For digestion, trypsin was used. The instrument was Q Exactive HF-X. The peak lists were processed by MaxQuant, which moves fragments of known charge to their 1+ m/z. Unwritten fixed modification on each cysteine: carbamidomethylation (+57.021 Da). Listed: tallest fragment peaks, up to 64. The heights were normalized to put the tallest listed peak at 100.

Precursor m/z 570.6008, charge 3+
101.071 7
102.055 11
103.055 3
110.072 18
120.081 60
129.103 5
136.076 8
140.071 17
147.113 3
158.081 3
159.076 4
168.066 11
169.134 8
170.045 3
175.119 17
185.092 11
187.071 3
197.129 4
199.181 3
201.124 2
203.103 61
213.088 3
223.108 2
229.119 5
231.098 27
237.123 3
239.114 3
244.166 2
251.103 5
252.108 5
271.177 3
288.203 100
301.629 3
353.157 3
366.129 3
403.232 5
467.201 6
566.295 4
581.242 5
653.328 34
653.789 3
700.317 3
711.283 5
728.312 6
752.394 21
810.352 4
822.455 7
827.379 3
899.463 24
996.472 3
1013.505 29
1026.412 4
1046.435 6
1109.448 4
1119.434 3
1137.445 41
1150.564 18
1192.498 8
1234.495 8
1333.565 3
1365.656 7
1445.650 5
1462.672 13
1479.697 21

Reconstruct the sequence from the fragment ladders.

Precursor record: m/z 570.6008 | charge 3+ | neutral mass 1708.781 Da.

y-ion series, C-terminus onward, starting at 19.018 (water plus a proton):
y1 175.119: +156.101 = R
y2 288.203: +113.084 = L/I
y3 403.232: +115.029 = D
y4 566.295: +163.063 = Y
y5 653.328: +87.033 = S
y6 752.394: +99.066 = V
y7 899.463: +147.069 = F
y8 1013.505: +114.042 = N
y9 1150.564: +137.059 = H
y? 1365.656: +215.092 = maybe N + T, or Q + S; order not shown
y? 1479.697: +114.041 = N
Gap from the last y ion to MH+: 230.09 = maybe E + T, or M + V; order not shown

What the steps support is [230.09]N[215.092]HNFVSYDLR; they leave the rest open. L is written for L/I.

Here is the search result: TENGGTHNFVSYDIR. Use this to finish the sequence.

230.09 Da is TE, whose residues add up to 230.090.
215.092 Da is GGT, whose residues add up to 215.091.
The peptide's calculated mass is 1708.781 Da.

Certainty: 99%
Fragment matches:
* 288.20 = y2
* 203.10 = a2
* 120.08 = immonium F
* 653.33 = y5
* 1013.51 = y8
* 231.10 = b2
* 899.46 = y7
* 752.39 = y6
* 1479.70 = y13
* 1150.56 = y9
* 110.07 = immonium H
* 175.12 = y1
* 1462.67 = y13-NH3
* 102.06 = immonium E
* 136.08 = immonium Y
* 1365.66 = y12
* 229.12 = int. DI
* 252.11 = int. HN
* 403.23 = y3
* 251.10 = int. SY
* 566.30 = y4
* 159.08 = int. GT
* 271.18 = y2-NH3
* 213.09 = b2-H2O
* 996.47 = y8-NH3
* 353.16 = int. THN
* 366.13 = int. SYD
* 239.11 = int. TH
* 223.11 = int. SY-CO
* 201.12 = int. DI-CO